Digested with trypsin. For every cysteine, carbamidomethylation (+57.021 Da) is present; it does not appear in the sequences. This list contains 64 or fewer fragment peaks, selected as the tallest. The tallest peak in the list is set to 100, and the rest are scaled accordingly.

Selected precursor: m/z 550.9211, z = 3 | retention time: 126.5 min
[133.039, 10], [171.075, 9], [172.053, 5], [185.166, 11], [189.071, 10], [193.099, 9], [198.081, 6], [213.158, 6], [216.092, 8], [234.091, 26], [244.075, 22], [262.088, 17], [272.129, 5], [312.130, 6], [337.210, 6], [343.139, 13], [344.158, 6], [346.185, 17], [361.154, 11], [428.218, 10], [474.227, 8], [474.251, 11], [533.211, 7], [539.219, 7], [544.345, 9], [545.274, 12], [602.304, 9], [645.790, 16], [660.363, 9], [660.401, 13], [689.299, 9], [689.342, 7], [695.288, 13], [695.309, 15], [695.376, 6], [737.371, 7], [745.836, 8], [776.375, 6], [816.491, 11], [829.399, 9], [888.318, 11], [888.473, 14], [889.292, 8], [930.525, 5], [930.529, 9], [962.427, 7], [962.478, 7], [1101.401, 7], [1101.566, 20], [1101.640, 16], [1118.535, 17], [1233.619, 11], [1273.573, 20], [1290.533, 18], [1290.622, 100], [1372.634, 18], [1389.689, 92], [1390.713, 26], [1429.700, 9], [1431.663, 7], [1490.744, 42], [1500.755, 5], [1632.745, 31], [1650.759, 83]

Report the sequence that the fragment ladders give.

The precursor sits at m/z 550.9211 with charge 3+, so the neutral mass is 1649.741 Da.

From the C-terminus, the y series, with water plus one proton (19.018) as its origin:
y? 346.185: +327.167 = a stretch of undetermined residues
y? 474.251: +128.066 = Q
y? 602.304: +128.053 = Q
y? 689.342: +87.038 = S
y? 776.375: +87.033 = S
y? 1290.622: +514.247 = a stretch of undetermined residues
y? 1389.689: +99.067 = V
y? 1490.744: +101.055 = T
Step from the last y ion to MH+: 160.00 = C(+57.02)

The b ladder begins at 1.007 (a proton) and is read from the N-terminus:
b2 262.088: +261.081 = tentatively C(+57.02) + T, or M(+15.99) + N, order unknown
b3 361.154: +99.066 = V
b5 533.211: +172.057 = tentatively D + G, order unknown
b6 689.299: +156.088 = R
b8 962.427: +273.128 = tentatively C(+57.02) + L/I, or S + W, order unknown

Joining the ladders at b 689.299 and y 776.375: 186.08 = W

So far the sequence reads CTV[172.057 Da]RWSSQQ[327.167 Da], with masses in place of the unread parts.

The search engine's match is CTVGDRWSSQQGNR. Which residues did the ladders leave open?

GD accounts for the 172.057 gap (calc. 172.048).
GNR accounts for the 327.167 gap (calc. 327.166).
Calculated mass 1649.733 Da; observed 1649.741 Da.

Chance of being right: 0.99
Annotation: 346.185 [y(3)+ +GNR], 474.251 [y(4)+ +Q], 602.304 [y(5)+ +Q], 689.342 [y(6)+ +S], 776.375 [y(7)+ +S], 962.478 [y(8)+ +W], 1118.535 [y(9)+ +R], 1233.619 [y(10)+ +D], 1290.622 [y(11)+ +G], 645.790 [y(11)++], 1389.689 [y(12)+ +V], 695.309 [y(12)++], 1490.744 [y(13)+ +T], 745.836 [y(13)++], 262.088 [b(2)+ +CT], 361.154 [b(3)+ +V], 533.211 [b(5)+ +GD], 689.299 [b(6)+ +R], 962.427 [b(8)+ +WS], 272.129 [y(2)-NH3+], 1101.566 [y(9)-NH3+], 1273.573 [y(11)-NH3+], 1372.634 [y(12)-NH3+], 737.371 [y(13)-NH3++], 244.075 [b(2)-H2O+], 343.139 [b(3)-H2O+], 133.039 [a(1)+], 234.091 [a(2)+], 1650.759 [precursor+], 1390.713 [y(12)+ isotope]
Likely co-fragmented peptide: ATNGVVLATEK (2+, m/z 551.81): 344.158 [b(4)+], 660.401 [y(6)+], 816.491 [y(8)+], 930.529 [y(9)+]